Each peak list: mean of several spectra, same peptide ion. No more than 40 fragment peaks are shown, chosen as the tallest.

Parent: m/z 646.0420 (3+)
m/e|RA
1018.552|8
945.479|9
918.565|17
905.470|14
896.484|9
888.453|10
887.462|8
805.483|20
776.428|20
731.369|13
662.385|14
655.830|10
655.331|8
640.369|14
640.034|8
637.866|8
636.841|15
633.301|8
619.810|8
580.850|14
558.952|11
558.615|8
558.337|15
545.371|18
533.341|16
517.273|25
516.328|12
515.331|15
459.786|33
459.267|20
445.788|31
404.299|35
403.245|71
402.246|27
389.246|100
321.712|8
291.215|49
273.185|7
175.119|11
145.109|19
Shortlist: {"[iTRAQ4plex]-K[iTRAQ4plex]QPYIIENEEIK[iTRAQ4plex]": "99%"}
Mods: an iTRAQ 4-plex tag on the N-terminus, an iTRAQ 4-plex tag on K1 and an iTRAQ 4-plex tag on K12
Bond coverage: 10 of 11
Order not shown by the fragments: K1-Q2
Fragment assignments: 403.25 b4^2, 291.22 y1, 404.30 y2, 459.79 b5^2, 805.48 b4, 776.43 y5, 145.11 tag ion, 545.37 b2, 918.57 b5, 533.34 y3, 515.33 y3-H2O, 905.47 y6, 580.85 b7^2, 640.37 precursor-NH3^3, 662.39 y4, 516.33 b6^2, 637.87 b8^2, 887.46 y6-H2O, 1018.55 y7, 321.71 b3^2, 640.03 precursor-H2O^3, 273.19 b2^2

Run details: Organism: Plasmodium falciparum. The peptide ions were fragmented by HCD.